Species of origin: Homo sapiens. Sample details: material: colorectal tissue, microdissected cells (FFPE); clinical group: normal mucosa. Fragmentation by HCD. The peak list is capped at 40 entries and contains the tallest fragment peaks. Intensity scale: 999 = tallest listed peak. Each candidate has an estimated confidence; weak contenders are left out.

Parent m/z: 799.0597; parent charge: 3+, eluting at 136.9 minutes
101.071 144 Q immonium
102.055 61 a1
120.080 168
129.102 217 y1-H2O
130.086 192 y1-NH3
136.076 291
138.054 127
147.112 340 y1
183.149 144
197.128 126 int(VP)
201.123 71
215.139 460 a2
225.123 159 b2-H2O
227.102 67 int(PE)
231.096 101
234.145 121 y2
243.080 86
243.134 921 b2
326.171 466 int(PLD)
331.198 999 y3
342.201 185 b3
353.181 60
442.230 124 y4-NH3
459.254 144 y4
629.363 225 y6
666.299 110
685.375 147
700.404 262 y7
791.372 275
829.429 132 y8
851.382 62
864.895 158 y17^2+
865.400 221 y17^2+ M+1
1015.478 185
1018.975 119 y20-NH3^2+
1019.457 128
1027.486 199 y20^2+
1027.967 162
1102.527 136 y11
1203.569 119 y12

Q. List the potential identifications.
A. ELVPLDPENGQTSGEEAGLQPSK (0.99)

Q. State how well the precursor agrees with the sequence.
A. Error +0.9 ppm vs. calculated m/z 799.0590.

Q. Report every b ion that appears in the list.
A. b2 and b3.

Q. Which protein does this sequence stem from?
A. Ribosomal protein S6 kinase alpha-1 (RPS6KA1, Q15418), residues 14 to 36.